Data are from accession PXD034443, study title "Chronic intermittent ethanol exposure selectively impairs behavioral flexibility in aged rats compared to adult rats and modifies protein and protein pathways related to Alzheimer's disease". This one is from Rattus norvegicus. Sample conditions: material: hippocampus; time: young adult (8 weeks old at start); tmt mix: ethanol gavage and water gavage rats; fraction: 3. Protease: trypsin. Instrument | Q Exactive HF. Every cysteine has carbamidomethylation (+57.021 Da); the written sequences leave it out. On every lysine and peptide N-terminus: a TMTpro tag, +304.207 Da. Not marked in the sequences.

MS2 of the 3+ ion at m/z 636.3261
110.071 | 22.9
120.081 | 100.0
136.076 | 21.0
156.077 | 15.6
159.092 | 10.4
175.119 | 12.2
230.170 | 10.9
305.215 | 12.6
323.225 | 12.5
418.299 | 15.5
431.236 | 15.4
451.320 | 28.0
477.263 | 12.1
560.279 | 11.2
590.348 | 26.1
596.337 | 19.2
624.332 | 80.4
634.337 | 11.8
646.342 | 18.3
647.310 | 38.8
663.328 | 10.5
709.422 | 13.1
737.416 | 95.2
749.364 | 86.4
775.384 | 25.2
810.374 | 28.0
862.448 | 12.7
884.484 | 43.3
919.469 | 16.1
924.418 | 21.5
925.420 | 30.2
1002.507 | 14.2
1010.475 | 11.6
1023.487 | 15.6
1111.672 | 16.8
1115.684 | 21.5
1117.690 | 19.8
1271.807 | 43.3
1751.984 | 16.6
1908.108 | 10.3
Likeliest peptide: DGFIFVNYSEGQAR, 0.99
PTMs: only the fixed ones | Molecular formula: C80[13C]7H128N20[15N]2O26 | Precursor error: +1.0 ppm | Matched intensity: 52% | Backbone bonds with an ion: 10 of 13 | Precursor neutral mass: 1905.956 Da
What each peak is:
  120.081 imm. F
  737.416 b4
  624.332 b3
  884.484 b5
  647.310 y6
  810.374 y7
  924.418 y8
  136.076 imm. Y
  596.337 a3
  1023.487 y9
  431.236 y4
  709.422 a4
  305.215 cleaved tag
  175.119 y1
  477.263 b2
  560.279 y5